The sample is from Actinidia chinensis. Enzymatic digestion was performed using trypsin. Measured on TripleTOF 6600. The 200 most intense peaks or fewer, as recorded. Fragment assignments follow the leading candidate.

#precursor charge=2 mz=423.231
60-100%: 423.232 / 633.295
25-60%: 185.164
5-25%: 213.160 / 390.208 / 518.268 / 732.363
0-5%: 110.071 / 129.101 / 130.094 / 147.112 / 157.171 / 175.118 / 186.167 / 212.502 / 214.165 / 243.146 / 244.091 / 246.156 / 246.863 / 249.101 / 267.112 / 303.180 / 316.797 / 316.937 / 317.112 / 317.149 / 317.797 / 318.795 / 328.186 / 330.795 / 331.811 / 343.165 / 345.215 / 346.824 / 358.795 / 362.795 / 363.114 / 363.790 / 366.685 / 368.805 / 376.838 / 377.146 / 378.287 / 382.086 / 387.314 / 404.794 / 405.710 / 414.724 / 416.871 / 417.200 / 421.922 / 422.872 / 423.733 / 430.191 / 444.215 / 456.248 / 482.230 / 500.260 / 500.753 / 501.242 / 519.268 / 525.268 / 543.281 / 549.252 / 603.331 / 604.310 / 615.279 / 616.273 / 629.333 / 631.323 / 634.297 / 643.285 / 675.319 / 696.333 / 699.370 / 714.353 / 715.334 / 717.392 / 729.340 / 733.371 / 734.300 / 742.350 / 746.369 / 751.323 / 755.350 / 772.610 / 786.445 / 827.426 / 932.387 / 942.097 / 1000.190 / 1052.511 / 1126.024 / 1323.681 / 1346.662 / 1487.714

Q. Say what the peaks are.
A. 175.118: y1 +R, 246.156: y2 +A, 303.180: y3 +G, 390.208: y4 +S, 518.268: y5 +Q, 633.295: y6 +D, 317.149: y6++, 732.363: y7 +V, 366.685: y7++, 213.160: b2 +IV, 328.186: b3 +D, 456.248: b4 +Q, 543.281: b5 +S, 500.260: y5-H2O, 501.242: y5-NH3, 615.279: y6-H2O, 616.273: y6-NH3, 714.353: y7-H2O, 715.334: y7-NH3, 525.268: b5-H2O, 185.164: a2, 244.091: DQ internal, 430.191: VDQS internal, 186.167: a2 isotope, 214.165: b2 isotope, 519.268: y5 isotope, 634.297: y6 isotope, 733.371: y7 isotope

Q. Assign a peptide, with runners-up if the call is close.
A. IVDQSGAR (prob. 90%)

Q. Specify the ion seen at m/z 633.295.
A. The ion at m/z 633.295 is y6, corresponding to the last 6 residues (DQSGAR), charge 1+.

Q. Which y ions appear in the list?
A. y1, y2, y3, y4, y5, y6 and y7.

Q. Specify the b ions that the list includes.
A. b2, b3, b4 and b5.